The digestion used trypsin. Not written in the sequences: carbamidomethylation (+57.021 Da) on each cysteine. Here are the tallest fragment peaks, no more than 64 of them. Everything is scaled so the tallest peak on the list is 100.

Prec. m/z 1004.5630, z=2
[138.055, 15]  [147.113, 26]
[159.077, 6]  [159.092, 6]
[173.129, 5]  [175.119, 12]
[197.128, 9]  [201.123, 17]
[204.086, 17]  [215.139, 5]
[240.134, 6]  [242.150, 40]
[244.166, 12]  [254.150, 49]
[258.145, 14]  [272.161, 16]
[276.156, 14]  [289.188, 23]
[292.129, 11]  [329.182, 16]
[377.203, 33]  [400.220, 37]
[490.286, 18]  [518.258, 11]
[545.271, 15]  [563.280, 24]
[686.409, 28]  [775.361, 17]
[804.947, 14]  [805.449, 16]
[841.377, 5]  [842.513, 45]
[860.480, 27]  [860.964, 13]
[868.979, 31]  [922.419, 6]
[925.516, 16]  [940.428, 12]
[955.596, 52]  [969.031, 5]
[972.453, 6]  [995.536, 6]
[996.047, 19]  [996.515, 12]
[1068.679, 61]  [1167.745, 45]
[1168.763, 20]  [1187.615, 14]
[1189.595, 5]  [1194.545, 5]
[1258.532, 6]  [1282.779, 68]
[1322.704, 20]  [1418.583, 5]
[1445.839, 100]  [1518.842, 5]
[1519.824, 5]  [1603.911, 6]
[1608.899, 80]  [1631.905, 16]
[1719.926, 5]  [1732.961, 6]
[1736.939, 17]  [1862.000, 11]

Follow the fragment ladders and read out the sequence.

A precursor at m/z 1004.5630 with charge 2+ means a neutral mass of 2007.111 Da.

y ions, from the C-terminus, starting at water plus a proton (19.018):
y1 147.113: +128.095 = K
y2 276.156: +129.043 = E
y3 377.203: +101.047 = T
y4 490.286: +113.083 = L/I
y6 686.409: +196.123 = a mass that would fit P + V
y7 842.513: +156.104 = R
y8 955.596: +113.083 = L/I
y9 1068.679: +113.083 = L/I
y10 1167.745: +99.066 = V
y11 1282.779: +115.034 = D
y12 1445.839: +163.060 = Y
y13 1608.899: +163.060 = Y
y14 1736.939: +128.040 = Q
The whole peptide (MH+) lies 271.18 above the last y ion, matching unidentified residues

b ions read from the N-terminal end; the starting point is a proton (1.007):
b2 159.077: +158.070 = a mass that would fit A + S, or G + T
b3 272.161: +113.084 = L/I
b4 400.220: +128.059 = Q
b5 563.280: +163.060 = Y
b7 841.377: +278.097 = a mass that would fit D + Y, or F + M
b8 940.428: +99.051 = V
b(n) 1322.704: +382.276 = unidentified residues
b(n) 1518.842: +196.138 = a mass that would fit P + V
b(n) 1732.961: +214.119 = a mass that would fit L/I + T
b(n) 1862.000: +129.039 = E
Beyond the last b ion, up to the whole peptide (MH+, less water): 128.11 = K

Result: <158.070>LQYYDVLLR<196.138>LTEK, incomplete where a mass is shown. I and L are not distinguished.

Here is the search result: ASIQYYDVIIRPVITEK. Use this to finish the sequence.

158.070: AS, 158.069 by calculation
196.138: PV, 196.121 by calculation
Whole peptide: calculated 2007.104 Da, measured 2007.111.

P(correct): 99%
Identified fragments: 147.113 is y1, 276.156 is y2, 377.203 is y3, 490.286 is y4, 686.409 is y6, 842.513 is y7, 955.596 is y8, 1068.679 is y9, 1167.745 is y10, 1282.779 is y11, 1445.839 is y12, 1608.899 is y13, 804.947 is y13^2, 1736.939 is y14, 868.979 is y14^2, 925.516 is y15^2, 969.031 is y16^2, 159.077 is b2, 272.161 is b3, 400.220 is b4, 563.280 is b5, 841.377 is b7, 940.428 is b8, 1322.704 is b11, 1518.842 is b13, 1631.905 is b14, 1732.961 is b15, 1862.000 is b16, 258.145 is y2-18, 1719.926 is y14-17, 860.480 is y14-17^2, 254.150 is b3-18, 545.271 is b5-18, 922.419 is b8-18, 244.166 is a3, 1603.911 is a14, 995.536 is parent-18^2, 996.047 is parent-17^2, 173.129 is int. SI-28, 197.128 is int. PV, 201.123 is int. SI, 215.139 is int. IT, 242.150 is int. IQ, 292.129 is int. QY, 329.182 is int. SIQ, 805.449 is y13^2+i